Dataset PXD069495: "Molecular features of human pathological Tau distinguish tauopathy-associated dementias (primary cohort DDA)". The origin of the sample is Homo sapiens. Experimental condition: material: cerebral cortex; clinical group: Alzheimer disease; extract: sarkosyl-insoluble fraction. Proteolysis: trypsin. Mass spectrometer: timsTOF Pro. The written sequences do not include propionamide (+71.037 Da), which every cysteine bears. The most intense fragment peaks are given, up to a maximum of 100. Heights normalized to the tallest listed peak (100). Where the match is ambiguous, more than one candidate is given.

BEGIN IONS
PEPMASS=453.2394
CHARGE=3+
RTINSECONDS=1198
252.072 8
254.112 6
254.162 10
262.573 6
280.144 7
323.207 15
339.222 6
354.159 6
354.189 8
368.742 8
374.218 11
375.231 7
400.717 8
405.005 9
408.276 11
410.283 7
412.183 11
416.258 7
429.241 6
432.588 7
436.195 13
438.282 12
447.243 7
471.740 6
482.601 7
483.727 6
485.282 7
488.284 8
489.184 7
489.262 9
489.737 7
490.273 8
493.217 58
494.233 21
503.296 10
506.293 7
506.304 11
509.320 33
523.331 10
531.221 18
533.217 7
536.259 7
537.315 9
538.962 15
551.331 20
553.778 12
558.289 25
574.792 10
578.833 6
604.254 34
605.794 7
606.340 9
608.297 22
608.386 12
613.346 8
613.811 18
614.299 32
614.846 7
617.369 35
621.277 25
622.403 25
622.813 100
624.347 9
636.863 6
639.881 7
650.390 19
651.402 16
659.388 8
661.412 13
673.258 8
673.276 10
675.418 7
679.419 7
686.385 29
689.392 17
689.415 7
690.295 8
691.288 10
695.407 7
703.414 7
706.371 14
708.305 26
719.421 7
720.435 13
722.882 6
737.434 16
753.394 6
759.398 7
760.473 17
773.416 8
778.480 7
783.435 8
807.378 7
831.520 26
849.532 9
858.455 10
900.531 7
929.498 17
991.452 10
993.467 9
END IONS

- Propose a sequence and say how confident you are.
  IPRPSVSQGCSR
Confidence in the match: confident, 99%

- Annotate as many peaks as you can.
  436.20 (y3) | 447.24 (p-H2O+++) | 493.22 (y4) | 523.33 (a5) | 537.32 (internal PRPSV) | 551.33 (b5) | 604.25 (y5-NH3) | 613.81 (y11-H2O++) | 614.30 (y11-NH3++) | 621.28 (y5) | 622.40 (a6) | 622.81 (y11++) | 624.35 (internal PRPSVS) | 650.39 (b6) | 690.30 (y6-H2O) | 691.29 (y6-NH3) | 708.31 (y6) | 719.42 (b7-H2O) | 737.43 (b7) | 807.38 (y7) | 991.45 (y9)

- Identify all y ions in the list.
  y3, y4, y5, y6, y7, y9 and y11.

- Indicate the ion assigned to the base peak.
  The ion y11++ accounts for m/z 622.813: the last 11 residues (PRPSVSQGCSR), charge 2+.

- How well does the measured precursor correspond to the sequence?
  Against the calculated m/z of 453.2383, the error is +2.3 ppm.